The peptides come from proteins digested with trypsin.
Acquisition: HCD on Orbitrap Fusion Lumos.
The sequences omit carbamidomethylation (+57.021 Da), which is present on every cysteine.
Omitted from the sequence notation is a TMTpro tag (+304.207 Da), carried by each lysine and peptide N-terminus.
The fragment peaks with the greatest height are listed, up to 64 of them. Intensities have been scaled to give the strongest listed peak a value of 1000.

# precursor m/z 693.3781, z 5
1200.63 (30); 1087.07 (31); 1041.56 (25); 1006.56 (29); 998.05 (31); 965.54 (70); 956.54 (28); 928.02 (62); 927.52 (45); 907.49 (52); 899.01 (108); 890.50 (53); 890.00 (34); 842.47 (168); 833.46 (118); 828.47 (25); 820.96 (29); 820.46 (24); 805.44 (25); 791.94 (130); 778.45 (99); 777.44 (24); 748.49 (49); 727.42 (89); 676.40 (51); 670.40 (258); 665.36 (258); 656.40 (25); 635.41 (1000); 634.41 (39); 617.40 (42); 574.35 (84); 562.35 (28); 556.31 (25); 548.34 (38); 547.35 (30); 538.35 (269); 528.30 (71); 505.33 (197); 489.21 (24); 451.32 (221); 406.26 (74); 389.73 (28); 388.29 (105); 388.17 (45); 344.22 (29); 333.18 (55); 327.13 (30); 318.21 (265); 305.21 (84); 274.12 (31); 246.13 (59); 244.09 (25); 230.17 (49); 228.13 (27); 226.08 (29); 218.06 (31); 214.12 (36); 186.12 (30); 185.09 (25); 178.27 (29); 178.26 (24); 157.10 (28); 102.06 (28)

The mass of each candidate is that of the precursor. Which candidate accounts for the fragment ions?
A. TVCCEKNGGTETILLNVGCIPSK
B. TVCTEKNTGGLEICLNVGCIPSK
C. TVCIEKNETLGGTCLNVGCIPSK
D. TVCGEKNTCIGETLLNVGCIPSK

C
b and y ions with a match: 9 for A, 10 for B, 18 for C and 9 for D.

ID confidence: 99%
Peak assignments: immonium E at 102.06; int. VG at 157.10; int. PS at 185.09; int. NV-CO at 186.12; int. NV at 214.12; int. GC at 218.06; int. NE-H2O at 226.08; int. LN at 228.13; int. NE at 244.09; int. CI-CO at 246.13; int. CI at 274.12; tag ion at 305.21; y3 2+ at 318.21; int. CLN at 388.17; b1 at 406.26; y1 at 451.32; int. TCLN at 489.21; b2 at 505.33; y2 at 538.35; int. KN at 547.35; int. EK at 562.35; y3-H2O at 617.40; y3 at 635.41; b3 at 665.36; b6 2+ at 670.40; int. EKN at 676.40; b7 2+ at 727.42; y4 at 748.49; int. KNET at 777.44; b4 at 778.45; b8 2+ at 791.94; int. EKNE at 805.44; b9-H2O 2+ at 833.46; b9 2+ at 842.47; b10-H2O 2+ at 890.00; y5-H2O at 890.50; b10 2+ at 899.01; b5 at 907.49; b11 2+ at 927.52; b11 2+ 13C at 928.02; y6 at 965.54; b13-NH3 2+ at 998.05; b13 2+ at 1006.56